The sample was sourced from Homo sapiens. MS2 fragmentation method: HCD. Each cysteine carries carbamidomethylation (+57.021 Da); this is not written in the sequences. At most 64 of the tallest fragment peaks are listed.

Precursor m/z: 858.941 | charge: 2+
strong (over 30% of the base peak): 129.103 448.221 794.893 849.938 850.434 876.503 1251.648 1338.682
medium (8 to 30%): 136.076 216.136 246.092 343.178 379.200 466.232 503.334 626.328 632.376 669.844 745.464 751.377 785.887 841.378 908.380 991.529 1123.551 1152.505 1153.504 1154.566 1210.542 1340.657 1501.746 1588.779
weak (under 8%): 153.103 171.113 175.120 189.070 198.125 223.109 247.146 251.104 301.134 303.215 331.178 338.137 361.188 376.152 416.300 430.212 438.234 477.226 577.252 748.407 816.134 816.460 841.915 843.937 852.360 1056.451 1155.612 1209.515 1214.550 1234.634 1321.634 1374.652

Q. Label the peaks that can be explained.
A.
129.103	y1-18
136.076	imm(Y)
198.125	b2-18
216.136	b2
223.109	internal SY-28
251.104	internal SY
303.215	y2
338.137	internal SYS
361.188	b3-18
376.152	internal PYD
379.200	b3
416.300	y3
438.234	a4
448.221	b4-18
466.232	b4
503.334	y4
626.328	y10^2
632.376	y5
669.844	y11^2
745.464	y6
751.377	y12^2
785.887	b13^2
794.893	y13^2
841.378	b7
849.938	prec-18^2
850.434	prec-17^2
876.503	y7
991.529	y8
1214.550	b10
1251.648	y10
1338.682	y11
1501.746	y12
1588.779	y13

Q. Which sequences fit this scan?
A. {"KSYSPYDMLESIRK": "firm"}

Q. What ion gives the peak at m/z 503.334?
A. Assignment for m/z 503.334: y4, i.e. the last 4 residues (SIRK), charge 1+.

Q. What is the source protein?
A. Annexin A2 (ANXA2, P07355), residues 233 to 246; the same sequence is also encoded elsewhere (other genes: 1).

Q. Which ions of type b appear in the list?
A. b2, b3, b4, b7, b10 and b13.